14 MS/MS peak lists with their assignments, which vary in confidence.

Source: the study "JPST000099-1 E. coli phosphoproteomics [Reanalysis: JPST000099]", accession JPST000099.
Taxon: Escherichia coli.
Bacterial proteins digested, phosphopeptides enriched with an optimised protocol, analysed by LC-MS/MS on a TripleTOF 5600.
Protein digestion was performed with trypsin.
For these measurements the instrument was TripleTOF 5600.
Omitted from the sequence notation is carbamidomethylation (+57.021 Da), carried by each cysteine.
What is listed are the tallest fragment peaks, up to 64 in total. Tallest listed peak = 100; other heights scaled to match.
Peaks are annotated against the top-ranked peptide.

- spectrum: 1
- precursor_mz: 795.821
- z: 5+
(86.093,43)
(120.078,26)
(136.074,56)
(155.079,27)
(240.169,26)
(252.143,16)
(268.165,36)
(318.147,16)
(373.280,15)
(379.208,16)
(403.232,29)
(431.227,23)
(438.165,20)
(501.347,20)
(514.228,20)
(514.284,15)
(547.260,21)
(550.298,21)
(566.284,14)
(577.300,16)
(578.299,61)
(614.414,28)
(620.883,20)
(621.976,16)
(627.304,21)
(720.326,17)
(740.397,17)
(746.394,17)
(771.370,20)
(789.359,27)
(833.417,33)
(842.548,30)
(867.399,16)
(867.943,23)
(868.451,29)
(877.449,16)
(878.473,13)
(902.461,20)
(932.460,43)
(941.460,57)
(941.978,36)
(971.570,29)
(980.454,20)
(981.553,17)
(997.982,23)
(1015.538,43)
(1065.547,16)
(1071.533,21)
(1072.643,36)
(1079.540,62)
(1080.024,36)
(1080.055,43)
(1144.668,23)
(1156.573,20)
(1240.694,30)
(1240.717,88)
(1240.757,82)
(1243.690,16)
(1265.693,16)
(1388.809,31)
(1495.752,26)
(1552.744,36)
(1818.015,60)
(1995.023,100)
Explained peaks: 373.280 y3 | 501.347 y4 | 614.414 y5 | 842.548 y7 | 971.570 y8 | 1072.643 y9 | 1240.717 y11 | 1818.015 y16 | 1240.694 y22 2+ | 438.165 b4 | 789.359 b7 | 902.461 b8 | 1015.538 b9 | 1265.693 b11 | 1495.752 b13 | 1552.744 b14 | 833.417 b15 2+ | 941.460 b17 2+ | 1995.023 b18 | 997.982 b18 2+ | 1079.540 b19 2+ | 1156.573 b21 2+ | 771.370 b21 3+ | 867.943 b16-H2O 2+ | 932.460 b17-H2O 2+ | 268.165 PGI internal | 318.147 YPG internal | 578.299 PGIYF internal | 627.304 PATEDI internal | 136.074 immonium Y | 868.451 b16-H2O 2+ 13C
Peptide candidates:
* HNDAHLTLIHIDDGLSELYPGIYFPATEDILQLLK	99%

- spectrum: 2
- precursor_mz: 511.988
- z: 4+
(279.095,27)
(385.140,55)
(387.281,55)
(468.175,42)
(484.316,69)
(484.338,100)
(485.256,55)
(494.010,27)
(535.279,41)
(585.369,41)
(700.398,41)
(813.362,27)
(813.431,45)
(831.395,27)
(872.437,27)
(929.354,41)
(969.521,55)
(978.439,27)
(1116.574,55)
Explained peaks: 484.316 y4 | 585.369 y5 | 700.398 y6 | 872.437 y8 | 485.256 y9 2+ | 1116.574 y10 | 929.354 b7 | 831.395 b7-H3PO4 | 978.439 b8-H3PO4 | 279.095 YD internal
Peptide candidates:
* ELLS[+79.9663]QYDFPGDDTPIVR	70%
* ELLSQY[+79.9663]DFPGDDTPIVR	20%
These differ only in where the modification sits.

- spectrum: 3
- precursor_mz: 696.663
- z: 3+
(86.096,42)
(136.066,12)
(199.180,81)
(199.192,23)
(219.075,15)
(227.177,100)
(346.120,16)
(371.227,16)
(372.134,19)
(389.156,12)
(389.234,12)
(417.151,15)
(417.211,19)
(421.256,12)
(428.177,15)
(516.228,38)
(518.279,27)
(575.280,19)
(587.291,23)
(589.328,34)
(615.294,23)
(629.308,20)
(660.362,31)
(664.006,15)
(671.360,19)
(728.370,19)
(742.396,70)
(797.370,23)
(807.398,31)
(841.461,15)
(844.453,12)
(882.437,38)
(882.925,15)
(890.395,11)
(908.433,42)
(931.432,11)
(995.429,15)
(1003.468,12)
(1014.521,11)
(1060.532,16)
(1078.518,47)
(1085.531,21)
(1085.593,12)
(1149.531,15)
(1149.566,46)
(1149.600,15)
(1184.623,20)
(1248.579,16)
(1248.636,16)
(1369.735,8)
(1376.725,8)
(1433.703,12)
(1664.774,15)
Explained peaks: 389.234 y3 | 518.279 y4 | 589.328 y5 | 660.362 y6 | 807.398 y7 | 908.433 y8 | 227.177 b2 | 671.360 b7 | 742.396 b8 | 841.461 b9 | 371.227 y3-H2O | 1078.518 y10-H3PO4 | 1149.531 y11-H3PO4 | 575.280 y11-H3PO4 2+ | 1248.636 y12-H3PO4 | 1433.703 y15-H3PO4 | 797.370 y16-H3PO4 2+ | 1664.774 y17-H3PO4 | 882.437 y18-H3PO4 2+ | 199.180 a2 | 664.006 prec-H3PO4 3+ | 346.120 ACGG internal | 86.096 immonium L/I
Peptide candidates:
* IIVACGGAVATS[+79.9663]TM[+15.9949]AAEEIK	65%
* IIVACGGAVAT[+79.9663]STM[+15.9949]AAEEIK	30%
These differ only in where the modification sits.

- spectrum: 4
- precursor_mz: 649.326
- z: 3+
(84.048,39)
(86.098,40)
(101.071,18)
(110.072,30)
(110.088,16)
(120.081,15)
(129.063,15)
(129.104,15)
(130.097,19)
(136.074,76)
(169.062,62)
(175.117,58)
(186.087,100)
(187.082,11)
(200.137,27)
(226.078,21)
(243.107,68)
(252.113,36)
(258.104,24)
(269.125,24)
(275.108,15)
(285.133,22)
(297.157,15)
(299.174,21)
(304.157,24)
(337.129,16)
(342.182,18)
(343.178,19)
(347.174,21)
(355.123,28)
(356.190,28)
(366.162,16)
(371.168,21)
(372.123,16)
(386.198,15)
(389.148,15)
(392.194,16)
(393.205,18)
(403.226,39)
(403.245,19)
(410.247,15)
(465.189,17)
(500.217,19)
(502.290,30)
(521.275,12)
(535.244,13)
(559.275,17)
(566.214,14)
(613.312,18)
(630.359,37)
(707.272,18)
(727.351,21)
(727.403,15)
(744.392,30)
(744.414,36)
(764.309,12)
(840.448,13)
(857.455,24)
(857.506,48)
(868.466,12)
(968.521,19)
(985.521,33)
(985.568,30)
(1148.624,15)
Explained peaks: 175.117 y1 | 304.157 y2 | 403.226 y3 | 502.290 y4 | 630.359 y5 | 744.392 y6 | 985.521 y8 | 1148.624 y9 | 186.087 b2 | 299.174 b3 | 386.198 y3-NH3 | 613.312 y5-NH3 | 840.448 y7-NH3 | 968.521 y8-NH3 | 169.062 b2-NH3 | 356.190 QLN internal | 86.098 immonium L/I | 101.071 immonium Q | 136.074 immonium Y
Peptide candidates:
* GQIQENQYQLNQVVER	99%

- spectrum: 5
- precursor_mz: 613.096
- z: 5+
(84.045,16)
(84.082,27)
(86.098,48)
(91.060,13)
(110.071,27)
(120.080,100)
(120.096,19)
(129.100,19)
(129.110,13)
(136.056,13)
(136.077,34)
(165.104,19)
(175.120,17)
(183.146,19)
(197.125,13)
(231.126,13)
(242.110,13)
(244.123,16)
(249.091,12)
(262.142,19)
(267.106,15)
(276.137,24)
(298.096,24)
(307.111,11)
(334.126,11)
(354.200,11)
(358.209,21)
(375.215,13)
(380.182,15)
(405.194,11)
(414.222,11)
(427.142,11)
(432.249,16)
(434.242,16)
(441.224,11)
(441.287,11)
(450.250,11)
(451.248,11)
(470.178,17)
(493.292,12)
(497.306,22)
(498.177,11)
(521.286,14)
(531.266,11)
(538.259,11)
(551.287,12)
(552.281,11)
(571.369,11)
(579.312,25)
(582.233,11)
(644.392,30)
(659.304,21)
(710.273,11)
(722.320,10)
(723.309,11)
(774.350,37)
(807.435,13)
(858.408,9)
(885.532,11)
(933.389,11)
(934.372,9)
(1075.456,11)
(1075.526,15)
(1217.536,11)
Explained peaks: 262.142 y2 | 432.249 y4 | 579.312 y5 | 1075.526 y9 | 538.259 y9 2+ | 774.350 y13 2+ | 497.306 b5 | 807.435 b7 | 1217.536 y10-H2O | 427.142 CHE internal | 498.177 ACHE internal | 84.045 immonium E-H2O | 84.082 immonium K-NH3 | 86.098 immonium L/I | 110.071 immonium H | 120.080 immonium F | 136.077 immonium Y
Peptide candidates:
* TGKPIFYTSADSVFQIACHEETFGLDK	90%

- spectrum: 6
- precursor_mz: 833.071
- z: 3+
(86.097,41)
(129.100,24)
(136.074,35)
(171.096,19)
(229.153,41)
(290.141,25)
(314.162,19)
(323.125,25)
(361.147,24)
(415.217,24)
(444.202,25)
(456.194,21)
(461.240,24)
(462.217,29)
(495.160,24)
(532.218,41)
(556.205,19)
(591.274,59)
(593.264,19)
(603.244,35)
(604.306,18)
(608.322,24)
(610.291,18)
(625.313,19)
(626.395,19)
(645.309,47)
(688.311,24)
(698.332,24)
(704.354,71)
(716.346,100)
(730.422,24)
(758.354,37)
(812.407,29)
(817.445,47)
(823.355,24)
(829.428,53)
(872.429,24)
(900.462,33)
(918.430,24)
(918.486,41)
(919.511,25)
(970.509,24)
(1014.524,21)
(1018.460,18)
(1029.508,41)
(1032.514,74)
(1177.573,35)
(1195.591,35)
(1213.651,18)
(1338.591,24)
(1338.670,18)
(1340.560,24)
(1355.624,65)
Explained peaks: 462.217 y4 | 591.274 y5 | 704.354 y6 | 817.445 y7 | 918.486 y8 | 1032.514 y9 | 1195.591 y10 | 1355.624 y11 | 532.218 b5 | 645.309 b6 | 716.346 b7 | 829.428 b8 | 900.462 b9 | 1029.508 b10 | 444.202 y4-H2O | 1014.524 y9-H2O | 1177.573 y10-H2O | 1338.591 y11-NH3 | 918.430 y16-NH3 2+ | 698.332 b7-H2O | 812.407 b8-NH3 | 86.097 immonium L/I | 136.074 immonium Y
Peptide candidates:
* CTQAALALAELCYNTLLEEGEK	99%

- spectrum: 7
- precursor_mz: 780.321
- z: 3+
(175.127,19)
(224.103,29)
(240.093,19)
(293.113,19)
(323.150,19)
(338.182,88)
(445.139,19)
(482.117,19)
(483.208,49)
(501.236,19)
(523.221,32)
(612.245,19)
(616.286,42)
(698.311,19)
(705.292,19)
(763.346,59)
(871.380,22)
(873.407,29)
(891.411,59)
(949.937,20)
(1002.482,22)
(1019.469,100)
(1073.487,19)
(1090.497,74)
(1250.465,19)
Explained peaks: 338.182 y2 | 616.286 y4 | 763.346 y5 | 891.411 y6 | 1019.469 y7 | 1090.497 y8 | 482.117 b4 | 873.407 y6-H2O | 501.236 y7-H2O 2+ | 1073.487 y8-NH3 | 871.380 y15-NH3 2+ | 224.103 b3-H3PO4 | 483.208 b5-H3PO4 | 612.245 b6-H3PO4
Peptide candidates:
* S[+79.9663]GPCVEGGPDNVAQQFYDYR	90%

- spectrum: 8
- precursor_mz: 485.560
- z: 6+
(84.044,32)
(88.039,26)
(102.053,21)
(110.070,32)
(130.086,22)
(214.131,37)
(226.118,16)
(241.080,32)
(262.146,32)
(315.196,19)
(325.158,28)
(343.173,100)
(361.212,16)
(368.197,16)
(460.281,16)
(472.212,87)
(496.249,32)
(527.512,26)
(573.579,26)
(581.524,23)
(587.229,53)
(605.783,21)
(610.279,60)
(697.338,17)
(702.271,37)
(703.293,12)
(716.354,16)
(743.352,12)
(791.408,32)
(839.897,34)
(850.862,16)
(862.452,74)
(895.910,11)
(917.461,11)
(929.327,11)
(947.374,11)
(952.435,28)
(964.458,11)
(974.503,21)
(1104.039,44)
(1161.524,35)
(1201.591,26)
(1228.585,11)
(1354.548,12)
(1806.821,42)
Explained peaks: 361.212 y3 | 460.281 y4 | 791.408 y7 | 862.452 y8 | 496.249 y9 2+ | 1104.039 y20 2+ | 1161.524 y21 2+ | 214.131 b2 | 343.173 b3 | 472.212 b4 | 702.271 b6 | 947.374 b9 | 573.579 b15 3+ | 130.086 y1-NH3 | 325.158 b3-H2O | 850.862 b15-H2O 2+ | 84.044 immonium E-H2O | 88.039 immonium D | 110.070 immonium H
Peptide candidates:
* RGEEDDTSGHYLRDSAQEAGHHVVDK	90%

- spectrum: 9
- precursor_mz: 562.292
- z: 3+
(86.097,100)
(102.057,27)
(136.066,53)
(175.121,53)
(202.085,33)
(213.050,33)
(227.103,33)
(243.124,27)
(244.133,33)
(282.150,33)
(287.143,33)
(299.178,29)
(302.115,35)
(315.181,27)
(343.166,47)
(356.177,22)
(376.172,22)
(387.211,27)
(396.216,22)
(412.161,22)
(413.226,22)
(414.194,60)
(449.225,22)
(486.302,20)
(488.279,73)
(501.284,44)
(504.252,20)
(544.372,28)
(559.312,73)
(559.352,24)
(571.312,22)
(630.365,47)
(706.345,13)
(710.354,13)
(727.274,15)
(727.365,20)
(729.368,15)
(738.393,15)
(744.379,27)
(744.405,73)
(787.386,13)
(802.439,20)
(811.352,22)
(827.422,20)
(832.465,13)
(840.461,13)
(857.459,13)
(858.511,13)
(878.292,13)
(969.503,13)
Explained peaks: 175.121 y1 | 488.279 y4 | 559.312 y5 | 630.365 y6 | 744.405 y7 | 343.166 b3 | 414.194 b4 | 727.365 y7-NH3 | 840.461 y8-NH3 | 213.050 b2-NH3 | 811.352 b8-NH3 | 202.085 a2 | 86.097 immonium L/I | 102.057 immonium E
Peptide candidates:
* NDIAM[+15.9949]GPLINAAALER	90%

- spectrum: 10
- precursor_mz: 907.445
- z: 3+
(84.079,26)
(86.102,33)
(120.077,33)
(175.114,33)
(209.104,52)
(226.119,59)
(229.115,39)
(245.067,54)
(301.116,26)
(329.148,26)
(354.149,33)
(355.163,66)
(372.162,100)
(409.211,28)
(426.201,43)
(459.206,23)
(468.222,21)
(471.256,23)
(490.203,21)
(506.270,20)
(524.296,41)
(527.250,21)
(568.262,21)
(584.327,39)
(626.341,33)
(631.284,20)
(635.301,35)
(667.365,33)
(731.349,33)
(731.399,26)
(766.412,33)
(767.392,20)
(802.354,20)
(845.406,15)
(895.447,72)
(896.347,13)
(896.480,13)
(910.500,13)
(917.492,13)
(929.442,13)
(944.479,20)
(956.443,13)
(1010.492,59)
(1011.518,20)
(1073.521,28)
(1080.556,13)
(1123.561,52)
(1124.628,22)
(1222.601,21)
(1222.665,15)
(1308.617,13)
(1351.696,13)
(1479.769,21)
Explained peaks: 524.296 y4 | 766.412 y6 | 895.447 y7 | 1010.492 y8 | 1123.561 y9 | 1351.696 y11 | 1479.769 y12 | 209.104 b2 | 372.162 b3 | 584.327 b5 | 731.349 b6 | 845.406 b7 | 944.479 b8 | 1073.521 b9 | 506.270 y4-H2O | 354.149 b3-H2O | 667.365 b6-CH4SO | 1080.556 b10-CH4SO | 355.163 PQE internal | 426.201 EAPQ internal | 490.203 M[+15.9949]NVE internal
Peptide candidates:
* AHYVLM[+15.9949]NVEAPQEVIDELETTFR	99%

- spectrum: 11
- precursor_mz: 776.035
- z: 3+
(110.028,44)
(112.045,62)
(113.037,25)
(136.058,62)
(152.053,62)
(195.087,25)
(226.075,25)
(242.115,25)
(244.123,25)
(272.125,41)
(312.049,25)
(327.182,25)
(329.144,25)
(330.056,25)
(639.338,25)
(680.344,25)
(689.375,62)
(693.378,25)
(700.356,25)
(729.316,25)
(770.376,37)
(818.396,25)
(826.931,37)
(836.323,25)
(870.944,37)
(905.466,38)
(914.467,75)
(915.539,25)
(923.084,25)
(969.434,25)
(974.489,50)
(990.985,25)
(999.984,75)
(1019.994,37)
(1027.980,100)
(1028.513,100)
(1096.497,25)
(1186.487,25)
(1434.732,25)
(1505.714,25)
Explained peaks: 818.396 y7 | 974.489 y8 | 1505.714 y13 | 1027.980 y19 2+ | 272.125 b3 | 329.144 b4 | 244.123 a3
Peptide candidates:
* DGVGGNSSFATMIDREPTQTSR	60%
* something unlisted	40%

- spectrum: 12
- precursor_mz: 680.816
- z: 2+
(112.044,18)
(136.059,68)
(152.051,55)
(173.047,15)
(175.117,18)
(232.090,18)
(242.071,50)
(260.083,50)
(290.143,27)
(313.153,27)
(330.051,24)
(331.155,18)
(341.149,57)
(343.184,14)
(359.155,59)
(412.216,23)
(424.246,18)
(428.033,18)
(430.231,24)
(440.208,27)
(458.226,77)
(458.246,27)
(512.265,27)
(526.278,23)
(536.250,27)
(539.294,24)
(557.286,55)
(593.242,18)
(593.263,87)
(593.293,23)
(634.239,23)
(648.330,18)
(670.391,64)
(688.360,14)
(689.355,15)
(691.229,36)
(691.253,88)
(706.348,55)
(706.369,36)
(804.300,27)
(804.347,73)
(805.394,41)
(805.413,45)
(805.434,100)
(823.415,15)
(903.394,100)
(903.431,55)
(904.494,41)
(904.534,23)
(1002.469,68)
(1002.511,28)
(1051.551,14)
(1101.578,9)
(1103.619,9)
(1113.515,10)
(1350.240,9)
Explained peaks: 175.117 y1 | 290.143 y2 | 691.253 y5 | 903.394 y7 | 1002.469 y8 | 260.083 b3 | 359.155 b4 | 458.226 b5 | 557.286 b6 | 536.250 y4-H3PO4 | 593.263 y5-H3PO4 | 706.348 y6-H3PO4 | 805.413 y7-H3PO4 | 904.494 y8-H3PO4 | 341.149 b4-H2O | 440.208 b5-H2O | 232.090 a3 | 430.231 a5
Peptide candidates:
* DGSVVVLGYT[+79.9663]DR	99%

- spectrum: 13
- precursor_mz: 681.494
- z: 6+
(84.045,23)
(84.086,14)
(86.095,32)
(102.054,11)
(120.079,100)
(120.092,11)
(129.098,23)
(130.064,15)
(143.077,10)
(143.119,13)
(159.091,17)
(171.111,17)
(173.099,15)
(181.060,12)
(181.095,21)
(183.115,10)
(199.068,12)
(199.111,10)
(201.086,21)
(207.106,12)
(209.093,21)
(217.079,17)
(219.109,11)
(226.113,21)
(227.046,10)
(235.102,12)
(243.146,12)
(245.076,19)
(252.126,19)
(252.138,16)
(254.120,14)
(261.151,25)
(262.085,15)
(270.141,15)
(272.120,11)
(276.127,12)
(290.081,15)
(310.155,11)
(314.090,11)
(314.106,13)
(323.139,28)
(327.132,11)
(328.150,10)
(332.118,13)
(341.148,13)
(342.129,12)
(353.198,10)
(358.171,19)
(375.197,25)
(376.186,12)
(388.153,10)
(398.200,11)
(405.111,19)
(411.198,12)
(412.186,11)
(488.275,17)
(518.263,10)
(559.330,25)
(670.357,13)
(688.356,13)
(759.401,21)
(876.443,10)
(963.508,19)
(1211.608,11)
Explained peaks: 261.151 y2 | 375.197 y3 | 488.275 y4 | 559.330 y5 | 688.356 y6 | 759.401 y7 | 963.508 y9 | 1211.608 b11 | 358.171 y3-NH3 | 670.357 y6-H2O | 270.141 PTA internal | 272.120 AEA internal | 376.186 DFL internal | 398.200 PVNS internal | 84.045 immonium E-H2O | 86.095 immonium L/I | 102.054 immonium E | 120.079 immonium F | 159.091 immonium W
Peptide candidates:
* AADNKKPVNSWTCEDFLAVDESFQPTAVGFAEALNNK	60%
* something unlisted	40%

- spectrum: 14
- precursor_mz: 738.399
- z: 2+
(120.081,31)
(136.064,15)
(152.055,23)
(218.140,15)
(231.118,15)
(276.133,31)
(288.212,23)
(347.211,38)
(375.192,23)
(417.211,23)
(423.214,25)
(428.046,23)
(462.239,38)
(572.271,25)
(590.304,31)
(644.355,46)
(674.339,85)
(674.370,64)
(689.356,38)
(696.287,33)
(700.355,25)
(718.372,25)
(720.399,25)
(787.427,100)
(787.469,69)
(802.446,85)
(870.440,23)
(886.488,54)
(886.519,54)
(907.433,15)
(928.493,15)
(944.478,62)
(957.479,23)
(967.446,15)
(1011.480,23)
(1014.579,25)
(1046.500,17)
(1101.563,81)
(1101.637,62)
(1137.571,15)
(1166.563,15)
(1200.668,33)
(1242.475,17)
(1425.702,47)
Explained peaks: 674.339 y7 | 787.427 y8 | 886.488 y9 | 1200.668 y12 | 674.370 y13 2+ | 276.133 b3 | 462.239 b5 | 590.304 b6 | 689.356 b7 | 802.446 b8 | 120.081 immonium F
Peptide candidates:
* GAFVSQVLPNSSAAK	90%